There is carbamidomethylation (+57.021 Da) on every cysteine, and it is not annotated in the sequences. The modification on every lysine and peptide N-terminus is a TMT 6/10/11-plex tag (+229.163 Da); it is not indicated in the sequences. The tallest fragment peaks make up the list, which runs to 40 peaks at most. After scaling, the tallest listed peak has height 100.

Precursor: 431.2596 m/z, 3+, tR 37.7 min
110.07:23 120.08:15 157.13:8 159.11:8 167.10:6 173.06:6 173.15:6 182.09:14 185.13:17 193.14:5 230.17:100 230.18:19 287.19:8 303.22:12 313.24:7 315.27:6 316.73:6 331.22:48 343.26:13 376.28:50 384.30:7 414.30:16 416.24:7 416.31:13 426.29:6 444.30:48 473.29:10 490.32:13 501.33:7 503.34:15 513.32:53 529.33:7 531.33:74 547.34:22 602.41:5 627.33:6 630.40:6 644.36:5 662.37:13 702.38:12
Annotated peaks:
- 173.06: internal-DG
- 230.17: cleaved tag
- 303.22: a1
- 331.22: b1
- 376.28: y1
- 416.31: a2
- 426.29: b2-H2O
- 444.30: b2
- 473.29: y2-NH3
- 490.32: y2
- 503.34: a3
- 513.32: b3-H2O
- 531.33: b3
- 547.34: y3
- 602.41: a4
- 630.40: b4
- 644.36: y4-H2O
- 662.37: y4
Interpretation: TISVDGNK - 0.99
Mods: only the fixed ones
Calculated mass: 1290.7549 Da
Share of listed intensity explained: 69%
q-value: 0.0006
From protein: Ras-related protein Rab-18 (RAB18, Q9NP72)
Residues: 49-56
Species: Homo sapiens
Neutral mass: 1290.757 Da

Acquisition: organism=Homo sapiens. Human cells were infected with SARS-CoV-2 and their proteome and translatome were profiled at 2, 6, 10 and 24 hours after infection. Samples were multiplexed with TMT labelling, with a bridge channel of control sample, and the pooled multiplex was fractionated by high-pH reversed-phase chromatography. Sample conditions: run type: fraction series; material: cells; fraction: 4. Proteins were cut into peptides with trypsin. The fragmentation method was HCD, and the measurements were made on Q Exactive HF.